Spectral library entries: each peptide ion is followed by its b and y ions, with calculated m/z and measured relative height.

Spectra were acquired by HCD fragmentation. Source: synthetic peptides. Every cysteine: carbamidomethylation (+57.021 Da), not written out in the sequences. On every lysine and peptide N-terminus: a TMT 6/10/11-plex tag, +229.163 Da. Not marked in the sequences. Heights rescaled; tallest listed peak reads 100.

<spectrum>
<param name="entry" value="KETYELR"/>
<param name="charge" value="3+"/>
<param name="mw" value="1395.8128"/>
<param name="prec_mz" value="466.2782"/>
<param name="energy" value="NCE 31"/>
<moz>175.119 288.203 294.218 358.739 409.263 490.794 555.316 580.309 611.858 681.357 810.399</moz>
<rel_int>14 44 3 7 8 17 100 3 21 6 5</rel_int>
<assignment>"y1" "y2" "b1^2" "b2^2" "b3^2" "b4^2" "b5^2" "y4" "b6^2" "y5" "y6"</assignment>
</spectrum>

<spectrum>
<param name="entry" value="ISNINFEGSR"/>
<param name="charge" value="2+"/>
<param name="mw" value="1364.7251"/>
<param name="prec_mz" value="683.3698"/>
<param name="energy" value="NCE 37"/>
<moz>175.119 262.151 319.172 343.254 430.286 448.215 544.329 595.283 657.413 709.326 771.456 822.410 918.525 936.453 1023.485 1047.567 1104.589</moz>
<rel_int>60 6 100 59 25 9 88 15 54 22 86 15 25 20 95 26 9</rel_int>
<assignment>"y1" "y2" "y3" "b1" "b2" "y4" "b3" "y5" "b4" "y6" "b5" "y7" "b6" "y8" "y9" "b7" "b8"</assignment>
</spectrum>

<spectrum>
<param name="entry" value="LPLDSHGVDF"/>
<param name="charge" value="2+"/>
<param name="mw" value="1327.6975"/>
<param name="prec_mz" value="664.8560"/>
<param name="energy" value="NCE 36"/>
<moz>166.086 281.113 343.254 440.307 446.758 475.269 524.803 553.391 574.262 582.317 661.294 668.418 755.450 892.509 949.530 986.458</moz>
<rel_int>3 10 41 2 38 86 8 8 5 27 4 86 100 6 2 7</rel_int>
<assignment>"y1" "y2" "b1" "b2" "b6^2" "b7^2" "b8^2" "b3" "y5" "b9^2" "y6" "b4" "b5" "b6" "b7" "y9"</assignment>
</spectrum>

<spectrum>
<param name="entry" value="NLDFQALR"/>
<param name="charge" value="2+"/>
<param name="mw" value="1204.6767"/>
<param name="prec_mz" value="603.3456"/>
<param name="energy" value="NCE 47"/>
<moz>175.119 288.203 344.213 359.240 457.297 487.299 572.324 634.367 719.393 749.394 847.451 862.478 918.488</moz>
<rel_int>70 6 37 6 18 4 100 38 20 3 13 2 2</rel_int>
<assignment>"y1" "y2" "b1" "y3" "b2" "y4" "b3" "y5" "b4" "y6" "b5" "y7" "b6"</assignment>
</spectrum>

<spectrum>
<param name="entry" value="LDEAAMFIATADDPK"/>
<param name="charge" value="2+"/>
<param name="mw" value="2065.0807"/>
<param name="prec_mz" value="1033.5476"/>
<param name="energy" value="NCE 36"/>
<moz>343.254 376.276 458.281 473.328 587.324 588.355 658.361 703.382 729.398 774.419 860.439 875.467 946.504 1007.507 1059.588 1120.591 1191.628 1593.767</moz>
<rel_int>4 8 14 100 10 6 11 1 17 1 14 2 3 12 1 5 3 2</rel_int>
<assignment>"b1" "y1" "b2" "y2" "b3" "y3" "b4" "y4" "b5" "y5" "b6" "y6" "y7" "b7" "y8" "b8" "b9" "b13"</assignment>
</spectrum>

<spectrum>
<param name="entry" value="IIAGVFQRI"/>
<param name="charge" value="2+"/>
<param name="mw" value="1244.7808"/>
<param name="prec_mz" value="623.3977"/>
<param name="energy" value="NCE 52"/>
<moz>132.102 288.203 343.254 416.262 456.338 527.375 563.330 584.397 683.465 719.420 790.457 830.534 903.541</moz>
<rel_int>6 11 100 5 50 43 3 91 14 1 12 1 4</rel_int>
<assignment>"y1" "y2" "b1" "y3" "b2" "b3" "y4" "b4" "b5" "y6" "y7" "b6" "y8"</assignment>
</spectrum>

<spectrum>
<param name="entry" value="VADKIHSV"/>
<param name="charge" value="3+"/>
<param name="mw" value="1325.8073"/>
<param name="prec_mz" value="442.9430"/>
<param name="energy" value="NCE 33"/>
<moz>118.086 205.118 329.239 342.177 400.276 436.784 493.326 515.303 561.855</moz>
<rel_int>2 10 2 6 2 48 100 8 13</rel_int>
<assignment>"y1" "y2" "b1" "y3" "b2" "b4^2" "b5^2" "b3" "b6^2"</assignment>
</spectrum>

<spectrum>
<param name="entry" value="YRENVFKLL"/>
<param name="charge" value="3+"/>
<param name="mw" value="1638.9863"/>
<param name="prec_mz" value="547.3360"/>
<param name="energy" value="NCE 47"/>
<moz>132.102 245.186 275.171 339.692 393.234 396.714 446.248 519.782 549.335 602.444 624.387 678.377 749.512 792.420 848.581 891.489 962.624 1038.557 1091.666</moz>
<rel_int>21 21 66 36 100 100 40 45 15 70 4 21 51 40 6 21 9 55 6</rel_int>
<assignment>"y1" "y2" "b2^2" "b3^2" "b1" "b4^2" "b5^2" "b6^2" "b2" "y3" "y8^2" "b3" "y4" "b4" "y5" "b5" "y6" "b6" "y7"</assignment>
</spectrum>

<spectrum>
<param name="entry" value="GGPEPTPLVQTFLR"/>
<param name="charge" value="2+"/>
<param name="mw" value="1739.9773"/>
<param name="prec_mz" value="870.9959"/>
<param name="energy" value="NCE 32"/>
<moz>175.119 287.192 288.203 344.213 435.271 441.266 487.295 536.319 570.308 586.345 664.378 667.361 727.904 763.446 768.409 876.530 973.583 978.546 1074.631 1077.614 1171.683 1205.673 1300.726 1306.720 1397.779 1453.789 1454.800 1566.873</moz>
<rel_int>39 30 5 39 6 4 3 7 100 2 10 5 2 7 46 2 32 21 4 22 79 11 3 5 19 6 17 11</rel_int>
<assignment>"y1" "b1" "y2" "b2" "y3" "b3" "y8^2" "y4" "b4" "y10^2" "y5" "b5" "y13^2" "y6" "b6" "y7" "y8" "b8" "y9" "b9" "y10" "b10" "y11" "b11" "y12" "b12" "y13" "b13"</assignment>
</spectrum>

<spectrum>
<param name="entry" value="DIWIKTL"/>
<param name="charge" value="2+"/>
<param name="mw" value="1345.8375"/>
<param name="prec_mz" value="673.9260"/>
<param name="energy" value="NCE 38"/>
<moz>345.197 458.281 557.855 590.407 608.379 644.361 703.492 757.445 889.571 1002.655</moz>
<rel_int>68 100 31 42 44 66 34 38 48 16</rel_int>
<assignment>"b1" "b2" "b5^2" "y3" "b6^2" "b3" "y4" "b4" "y5" "y6"</assignment>
</spectrum>

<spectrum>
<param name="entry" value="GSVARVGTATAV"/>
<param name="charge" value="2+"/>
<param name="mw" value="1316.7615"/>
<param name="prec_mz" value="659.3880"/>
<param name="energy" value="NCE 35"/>
<moz>118.086 189.123 287.192 290.171 361.208 374.224 400.253 428.764 472.780 473.292 479.288 514.806 519.277 544.329 565.330 600.849 618.346 700.430 774.447 845.484 944.552 1028.605 1031.584 1129.653</moz>
<rel_int>18 51 28 15 3 30 7 8 1 40 20 32 2 32 100 96 3 6 3 12 9 5 8 4</rel_int>
<assignment>"y1" "y2" "b1" "y3" "y4" "b2" "b6^2" "b7^2" "y10^2" "b3" "b8^2" "b9^2" "y6" "b4" "b10^2" "b11^2" "y7" "b5" "y8" "y9" "y10" "b9" "y11" "b10"</assignment>
</spectrum>